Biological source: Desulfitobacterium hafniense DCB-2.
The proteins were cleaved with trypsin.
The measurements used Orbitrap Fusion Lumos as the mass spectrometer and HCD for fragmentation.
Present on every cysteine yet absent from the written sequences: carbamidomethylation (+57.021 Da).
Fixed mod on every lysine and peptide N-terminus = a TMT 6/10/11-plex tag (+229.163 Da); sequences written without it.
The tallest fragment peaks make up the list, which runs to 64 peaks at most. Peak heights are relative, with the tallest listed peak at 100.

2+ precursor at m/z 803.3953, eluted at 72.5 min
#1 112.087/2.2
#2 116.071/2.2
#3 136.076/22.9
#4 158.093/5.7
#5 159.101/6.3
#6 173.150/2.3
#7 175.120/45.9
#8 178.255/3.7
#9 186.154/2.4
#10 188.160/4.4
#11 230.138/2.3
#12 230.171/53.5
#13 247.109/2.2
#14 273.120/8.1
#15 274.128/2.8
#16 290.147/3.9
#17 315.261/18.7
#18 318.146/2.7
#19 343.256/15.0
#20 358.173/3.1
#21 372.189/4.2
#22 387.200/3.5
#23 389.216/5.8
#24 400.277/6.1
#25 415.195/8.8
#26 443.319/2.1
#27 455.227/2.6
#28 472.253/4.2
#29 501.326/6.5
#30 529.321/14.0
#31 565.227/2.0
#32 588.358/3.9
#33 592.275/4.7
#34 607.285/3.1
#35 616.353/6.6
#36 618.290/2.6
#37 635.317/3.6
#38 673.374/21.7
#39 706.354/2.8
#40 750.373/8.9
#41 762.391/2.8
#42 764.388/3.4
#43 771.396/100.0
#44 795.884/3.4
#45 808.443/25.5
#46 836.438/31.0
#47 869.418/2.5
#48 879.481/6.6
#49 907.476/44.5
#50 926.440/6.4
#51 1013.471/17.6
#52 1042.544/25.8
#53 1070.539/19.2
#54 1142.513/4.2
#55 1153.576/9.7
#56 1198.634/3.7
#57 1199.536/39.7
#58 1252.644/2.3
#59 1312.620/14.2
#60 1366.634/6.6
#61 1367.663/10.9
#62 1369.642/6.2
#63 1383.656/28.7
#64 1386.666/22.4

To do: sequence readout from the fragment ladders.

The precursor at m/z 803.3953 with charge 2+ has a neutral mass of 1604.776 Da.

y ladder (C-terminus first), start = water + proton (19.018):
y1 175.120: +156.102 = R
y2 290.147: +115.027 = D
y3 389.216: +99.069 = V
Last y -> MH+ (whole peptide): 1216.57 = a gap, left open

b-ion series, N-terminus onward, starting at 1.007 (a proton):
b1 343.256: +342.249 = L/I with the terminal +229.16
b2 400.277: +57.021 = G
b3 529.321: +129.044 = E
b4 616.353: +87.032 = S
b5 673.374: +57.021 = G
b6 836.438: +163.064 = Y
b7 907.476: +71.038 = A
b8 1070.539: +163.063 = Y

Across the two ladders, b 1070.539 to the complement of y 389.216: 147.04 = M(+15.99)

Match = IGESGYAYM(ox)VDR, mass (calc.) = 1604.771 Da. The steps do not tell L from I, so the letters chosen there are not shown by the ladders.

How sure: firm, 99%
Peak identities:
| m/z | ion |
|---|---|
| 771.396 | p-CH4SO++ |
| 230.171 | tag ion |
| 175.120 | y1 |
| 907.476 | b7 |
| 1199.536 | y11-CH4SO |
| 836.438 | b6 |
| 1042.544 | a8 |
| 808.443 | a6 |
| 136.076 | imm. Y |
| 673.374 | b5 |
| 1070.539 | b8 |
| 315.261 | a1 |
| 1013.471 | y9-CH4SO |
| 343.256 | b1 |
| 529.321 | b3 |
| 1153.576 | b9-CH4SO |
| 273.120 | y2-NH3 |
| 879.481 | a7 |
| 616.353 | b4 |
| 501.326 | a3 |
| 926.440 | y8-CH4SO |
| 400.277 | b2 |
| 389.216 | y3 |
| 158.093 | y1-NH3 |
| 472.253 | y4-CH4SO |
| 372.189 | y3-NH3 |
| 1142.513 | y10-CH4SO |
| 290.147 | y2 |
| 588.358 | a4 |
| 635.317 | y5-CH4SO |
| 706.354 | y6-CH4SO |
| 869.418 | y7-CH4SO |
| 1252.644 | b10-CH4SO |
| 112.087 | imm. R-NH3 |